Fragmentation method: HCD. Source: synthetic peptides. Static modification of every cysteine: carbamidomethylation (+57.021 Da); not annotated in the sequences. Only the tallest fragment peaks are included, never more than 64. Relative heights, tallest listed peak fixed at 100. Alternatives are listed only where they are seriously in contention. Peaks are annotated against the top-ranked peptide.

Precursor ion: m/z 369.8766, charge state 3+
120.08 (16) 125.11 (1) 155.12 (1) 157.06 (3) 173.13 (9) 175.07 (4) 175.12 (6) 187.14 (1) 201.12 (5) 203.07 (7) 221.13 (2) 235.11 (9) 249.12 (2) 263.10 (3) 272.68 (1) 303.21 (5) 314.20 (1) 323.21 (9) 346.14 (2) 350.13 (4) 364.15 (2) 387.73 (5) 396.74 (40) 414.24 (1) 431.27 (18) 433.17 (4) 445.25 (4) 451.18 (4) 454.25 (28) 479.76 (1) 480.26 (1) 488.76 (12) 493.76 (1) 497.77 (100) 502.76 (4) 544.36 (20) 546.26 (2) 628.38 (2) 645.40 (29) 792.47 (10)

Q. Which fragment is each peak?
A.
| m/z | ion |
|---|---|
| 175.12 | y1 +R |
| 303.21 | y2 +K |
| 431.27 | y3 +Q |
| 544.36 | y4 +I |
| 272.68 | y4^2+ |
| 645.40 | y5 +T |
| 323.21 | y5^2+ |
| 792.47 | y6 +F |
| 396.74 | y6^2+ |
| 454.25 | y7^2+ +D |
| 497.77 | y8^2+ +S |
| 201.12 | b2 +LS |
| 414.24 | y3-NH3 |
| 628.38 | y5-NH3 |
| 314.20 | y5-H2O^2+ |
| 387.73 | y6-H2O^2+ |
| 445.25 | y7-H2O^2+ |
| 488.76 | y8-H2O^2+ |
| 546.26 | b5-H2O |
| 173.13 | a2 |
| 175.07 | internal-SD-CO |
| 203.07 | internal-SD |
| 221.13 | internal-FT-CO |
| 235.11 | internal-DF-CO |
| 249.12 | internal-FT |
| 263.10 | internal-DF |
| 346.14 | internal-DFT-H2O |
| 350.13 | internal-SDF |
| 364.15 | internal-DFT |
| 451.18 | internal-SDFT |
| 120.08 | imm. F |

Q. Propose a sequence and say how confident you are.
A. LSDFTIQKR
ID confidence: 0.99

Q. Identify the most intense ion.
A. For m/z 497.77, the assignment is y8^2+: the last 8 residues (SDFTIQKR), charge 2+.